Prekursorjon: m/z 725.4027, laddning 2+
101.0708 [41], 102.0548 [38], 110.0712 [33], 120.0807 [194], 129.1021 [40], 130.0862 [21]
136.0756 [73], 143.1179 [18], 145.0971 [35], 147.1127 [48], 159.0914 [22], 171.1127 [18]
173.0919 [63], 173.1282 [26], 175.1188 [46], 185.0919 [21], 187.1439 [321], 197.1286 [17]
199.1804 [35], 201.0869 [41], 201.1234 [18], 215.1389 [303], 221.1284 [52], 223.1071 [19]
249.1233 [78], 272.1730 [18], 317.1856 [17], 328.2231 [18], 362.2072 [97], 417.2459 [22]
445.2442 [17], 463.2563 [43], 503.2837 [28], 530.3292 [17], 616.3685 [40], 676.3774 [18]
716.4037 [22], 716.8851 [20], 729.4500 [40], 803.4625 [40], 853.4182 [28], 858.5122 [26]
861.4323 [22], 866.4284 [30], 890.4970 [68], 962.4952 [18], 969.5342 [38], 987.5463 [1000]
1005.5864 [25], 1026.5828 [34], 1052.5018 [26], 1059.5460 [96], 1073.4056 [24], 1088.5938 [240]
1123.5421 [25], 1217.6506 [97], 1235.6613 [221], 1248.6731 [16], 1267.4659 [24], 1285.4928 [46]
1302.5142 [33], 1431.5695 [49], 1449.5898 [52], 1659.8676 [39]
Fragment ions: {"987.5463": "y9", "187.1439": "a2", "215.1389": "b2", "1088.5938": "y10", "1235.6613": "y11", "120.0807": "immonium F", "1217.6506": "y11-H2O", "362.2072": "b3", "249.1233": "internal FT", "890.4970": "y8", "221.1284": "internal FT-CO", "175.1188": "y1", "463.2563": "b4", "803.4625": "y7", "969.5342": "y9-H2O", "102.0548": "immonium E", "417.2459": "y3", "185.0919": "internal PS", "716.8851": "precursor-NH3++", "197.1286": "b2-H2O", "530.3292": "y4", "445.2442": "b4-H2O"}
Rank 1: TLFTPSSSVLLER (99%)
Modifications: none | Backbone bonds with an ion: 8 of 12 | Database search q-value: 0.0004

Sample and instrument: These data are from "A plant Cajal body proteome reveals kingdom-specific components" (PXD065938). Species sampled: Nicotiana benthamiana. Digestion: trypsin. Fragment peaks have been charge-reduced to 1+ wherever their charge could be determined.